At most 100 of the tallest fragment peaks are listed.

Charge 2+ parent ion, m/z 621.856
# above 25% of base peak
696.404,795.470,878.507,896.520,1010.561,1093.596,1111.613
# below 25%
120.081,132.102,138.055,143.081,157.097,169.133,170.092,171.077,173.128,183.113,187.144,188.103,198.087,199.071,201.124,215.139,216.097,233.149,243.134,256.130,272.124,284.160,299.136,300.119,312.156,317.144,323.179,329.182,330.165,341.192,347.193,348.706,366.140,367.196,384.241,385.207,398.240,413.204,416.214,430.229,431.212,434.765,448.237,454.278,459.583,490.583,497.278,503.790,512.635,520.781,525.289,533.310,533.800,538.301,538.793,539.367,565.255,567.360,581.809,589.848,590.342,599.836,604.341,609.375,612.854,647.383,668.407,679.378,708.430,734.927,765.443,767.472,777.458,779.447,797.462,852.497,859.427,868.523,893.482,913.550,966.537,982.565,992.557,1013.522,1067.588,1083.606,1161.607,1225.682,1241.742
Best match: SPRLLEVTNTI - 99%
Protein: Protein mono-ADP-ribosyltransferase PARP14 (PARP14, Q460N5)
Protein's organism: Homo sapiens
Order not shown by the fragments: S1-R3
Identified fragments: 132.102 = y1 | 233.149 = y2 | 347.193 = y3 | 448.237 = y4 | 341.192 = b3 | 454.278 = b4 | 567.360 = b5 | 696.404 = b6 | 348.706 = b6 2+ | 795.470 = b7 | 398.240 = b7 2+ | 896.520 = b8 | 1010.561 = b9 | 1111.613 = b10 | 215.139 = y2-H2O | 329.182 = y3-H2O | 330.165 = y3-NH3 | 430.229 = y4-H2O | 431.212 = y4-NH3 | 323.179 = b3-H2O | 679.378 = b6-NH3 | 777.458 = b7-H2O | 878.507 = b8-H2O | 992.557 = b9-H2O | 1093.596 = b10-H2O | 157.097 = a2 | 539.367 = a5 | 668.407 = a6 | 767.472 = a7 | 868.523 = a8 | 982.565 = a9 | 612.854 = parent-H2O 2+ | 173.128 = int VT-CO | 183.113 = int VT-H2O | 188.103 = int TN-CO | 198.087 = int TN-H2O | 201.124 = int VT | 216.097 = int TN | 243.134 = int LE | 299.136 = int TNT-H2O | 317.144 = int TNT | 416.214 = int VTNT | 609.375 = int PRLLE

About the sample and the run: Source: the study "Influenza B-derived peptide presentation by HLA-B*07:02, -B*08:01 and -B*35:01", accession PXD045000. The sample was obtained from Homo sapiens. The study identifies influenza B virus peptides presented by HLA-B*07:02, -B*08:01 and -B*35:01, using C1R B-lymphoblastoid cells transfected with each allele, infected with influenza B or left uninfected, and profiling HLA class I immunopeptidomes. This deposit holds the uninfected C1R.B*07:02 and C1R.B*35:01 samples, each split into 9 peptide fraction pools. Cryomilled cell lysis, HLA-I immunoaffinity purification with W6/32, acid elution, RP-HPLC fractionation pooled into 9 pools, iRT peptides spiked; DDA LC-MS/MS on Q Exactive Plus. Recorded for this sample: strain: C1R.B*07:02; material: B-lymphoblastoid cells; genotype: transfected with HLA-B*07:02; treatment: uninfected; extract: HLA class I peptides immunopurified with W6/32 antibody; fraction: pool 2. Measurement was carried out with no protease digestion.